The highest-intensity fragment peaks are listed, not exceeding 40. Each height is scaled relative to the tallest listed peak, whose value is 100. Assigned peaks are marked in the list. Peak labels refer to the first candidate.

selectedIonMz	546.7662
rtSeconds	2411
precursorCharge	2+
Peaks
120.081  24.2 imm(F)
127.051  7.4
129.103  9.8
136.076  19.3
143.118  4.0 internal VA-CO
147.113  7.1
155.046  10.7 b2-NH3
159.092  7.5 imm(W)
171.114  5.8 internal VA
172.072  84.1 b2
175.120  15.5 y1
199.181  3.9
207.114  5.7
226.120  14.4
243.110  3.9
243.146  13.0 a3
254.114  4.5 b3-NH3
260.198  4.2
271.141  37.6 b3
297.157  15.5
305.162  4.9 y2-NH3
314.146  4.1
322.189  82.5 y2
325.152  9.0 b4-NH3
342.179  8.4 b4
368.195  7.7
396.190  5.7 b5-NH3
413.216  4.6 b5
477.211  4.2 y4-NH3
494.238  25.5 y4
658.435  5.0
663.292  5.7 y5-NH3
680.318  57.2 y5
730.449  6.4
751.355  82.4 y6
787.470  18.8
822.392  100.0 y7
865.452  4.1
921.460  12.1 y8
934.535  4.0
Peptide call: GNVAAWGDFR [very high, 99%]
Calculated mass: 1091.5148 Da
Mass error: +2.7 ppm
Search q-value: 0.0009
Order not fixed by the main ion series: G1-N2, G7-D8

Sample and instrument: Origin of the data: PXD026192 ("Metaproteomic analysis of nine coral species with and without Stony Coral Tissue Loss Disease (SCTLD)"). Experimental condition: organism: Pseudodiploria clivosa; material: coral nubbin (tissue with skeleton). Enzyme used for proteolysis: trypsin. Note that the instrument was Orbitrap Fusion Lumos.